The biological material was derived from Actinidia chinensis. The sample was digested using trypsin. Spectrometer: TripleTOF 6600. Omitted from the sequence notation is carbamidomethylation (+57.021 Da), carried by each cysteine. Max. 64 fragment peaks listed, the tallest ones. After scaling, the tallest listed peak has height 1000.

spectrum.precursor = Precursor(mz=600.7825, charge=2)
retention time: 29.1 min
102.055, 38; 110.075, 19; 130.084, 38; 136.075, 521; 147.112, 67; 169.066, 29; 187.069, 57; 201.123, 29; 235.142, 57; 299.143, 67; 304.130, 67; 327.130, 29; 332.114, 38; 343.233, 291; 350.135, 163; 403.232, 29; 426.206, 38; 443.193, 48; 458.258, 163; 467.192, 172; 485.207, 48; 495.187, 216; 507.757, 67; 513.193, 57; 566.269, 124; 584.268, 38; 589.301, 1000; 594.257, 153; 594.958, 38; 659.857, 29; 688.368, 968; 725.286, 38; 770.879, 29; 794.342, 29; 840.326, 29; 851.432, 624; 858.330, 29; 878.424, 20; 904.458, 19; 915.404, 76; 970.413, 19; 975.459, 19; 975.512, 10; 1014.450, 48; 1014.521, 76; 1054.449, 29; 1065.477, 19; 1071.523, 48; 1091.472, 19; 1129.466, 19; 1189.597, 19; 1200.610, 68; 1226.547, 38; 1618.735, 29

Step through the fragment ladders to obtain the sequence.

The precursor at m/z 600.7825, charge 2+, has a neutral mass of 1199.550 Da.

The y ions, taken from the C-terminus, build up from water plus a proton (19.018):
y1 147.112: +128.094 = K
y3 343.233: +196.121 = a gap consistent with P + V
y4 458.258: +115.025 = D
y5 589.301: +131.043 = M
y6 688.368: +99.067 = V
y7 851.432: +163.064 = Y
y9 1071.523: +220.091 = a gap consistent with G + Y
Final y -> MH+: 129.03 = E

Start at 1.007 (a proton) and follow the b series from the N-terminus:
b(n) 187.069: +186.062 = a gap consistent with W, or A + D, or E + G
b(n) 350.135: +163.066 = Y
b(n) 513.193: +163.058 = Y
b(n) 858.330: +345.137 = an open gap
b(n) 1054.449: +196.119 = a gap consistent with P + V
MH+ minus water minus the last b ion: 128.10 = K

Joining the ladders at b 187.069 and y 1071.523: 57.03 = G

Reading, N- to C-terminus: EGYYVMD{196.119}K (unresolved stretches are given as masses).

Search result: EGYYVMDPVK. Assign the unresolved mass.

196.119 = PV (calculated 196.121)
The peptide's calculated mass is 1199.553 Da.

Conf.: confident
What each peak is: 147.112 (y1 +K); 343.233 (y3 +PV); 458.258 (y4 +D); 589.301 (y5 +M); 688.368 (y6 +V); 851.432 (y7 +Y); 507.757 (y8^2 +Y); 1071.523 (y9 +G); 187.069 (b2 +EG); 350.135 (b3 +Y); 513.193 (b4 +Y); 858.330 (b7 +VMD); 1054.449 (b9 +PV); 495.187 (b4-18); 594.257 (b5-18); 725.286 (b6-18); 840.326 (b7-18); 102.055 (a1); 327.130 (int YY); 443.193 (int VMDP); 136.075 (immonium Y)